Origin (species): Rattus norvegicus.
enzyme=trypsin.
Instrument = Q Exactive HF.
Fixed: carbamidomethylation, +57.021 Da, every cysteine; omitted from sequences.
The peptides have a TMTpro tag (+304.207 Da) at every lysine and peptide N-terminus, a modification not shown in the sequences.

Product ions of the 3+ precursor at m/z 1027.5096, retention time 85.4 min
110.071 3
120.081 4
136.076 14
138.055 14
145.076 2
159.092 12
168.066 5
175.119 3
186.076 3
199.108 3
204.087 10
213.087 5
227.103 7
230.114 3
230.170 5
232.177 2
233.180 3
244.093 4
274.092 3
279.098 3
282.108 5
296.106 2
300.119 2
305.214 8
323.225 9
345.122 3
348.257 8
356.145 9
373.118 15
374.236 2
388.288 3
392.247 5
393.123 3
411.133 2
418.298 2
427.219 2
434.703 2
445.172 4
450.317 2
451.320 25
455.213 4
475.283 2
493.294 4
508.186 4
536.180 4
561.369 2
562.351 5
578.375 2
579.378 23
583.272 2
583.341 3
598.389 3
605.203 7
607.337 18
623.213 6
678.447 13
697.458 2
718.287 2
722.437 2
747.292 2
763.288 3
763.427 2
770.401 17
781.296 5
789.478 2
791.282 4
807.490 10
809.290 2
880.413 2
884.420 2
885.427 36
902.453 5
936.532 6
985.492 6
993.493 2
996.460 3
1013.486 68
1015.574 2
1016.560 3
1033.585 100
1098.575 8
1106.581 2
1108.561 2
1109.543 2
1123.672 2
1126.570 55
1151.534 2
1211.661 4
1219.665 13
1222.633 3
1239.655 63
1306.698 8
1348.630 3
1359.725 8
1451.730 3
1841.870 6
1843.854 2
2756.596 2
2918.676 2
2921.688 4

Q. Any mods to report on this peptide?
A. Negative.

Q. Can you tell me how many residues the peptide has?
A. Residues: 20.

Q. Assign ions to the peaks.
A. 451.320 y1, 579.378 y2, 678.447 y3, 807.490 y4, 936.532 y5, 1033.585 y6, 1219.665 y7, 1306.698 y8, 1841.870 y12, 392.247 b1, 493.294 b2, 607.337 b3, 770.401 b4, 885.427 b5, 1013.486 b6, 1126.570 b7, 1239.655 b8, 1451.730 b10, 561.369 y2-H2O, 562.351 y2-NH3, 789.478 y4-H2O, 1015.574 y6-H2O, 1016.560 y6-NH3, 475.283 b2-H2O, 996.460 b6-NH3, 1108.561 b7-H2O, 1109.543 b7-NH3, 1222.633 b8-NH3, 1843.854 b13-H2O, 985.492 a6, 1098.575 a7, 1211.661 a8, 199.108 int(PE-CO), 213.087 int(PD), 227.103 int(PE), 244.093 int(DQ), 279.098 int(YD), 356.145 int(PEE), 373.118 int(PDC), 393.123 int(CYS-H2O), 411.133 int(CYS), 455.213 int(PEEV), 536.180 int(PDCY), 583.272 int(PEEVQ), 623.213 int(PDCYS), 809.290 int(PDCYSW), 136.076 imm. Y, 159.092 imm. W, 305.214 tag ion

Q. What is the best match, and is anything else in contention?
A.
* STNYDQILPDCYSWPEEVQK (confidence 99%)

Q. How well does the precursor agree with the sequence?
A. From the calculated m/z, 1027.5104, an error of -0.8 ppm follows.

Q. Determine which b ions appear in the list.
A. b1, b2, b3, b4, b5, b6, b7, b8 and b10.

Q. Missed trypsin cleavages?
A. None were missed.

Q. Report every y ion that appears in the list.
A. y1, y2, y3, y4, y5, y6, y7, y8 and y12.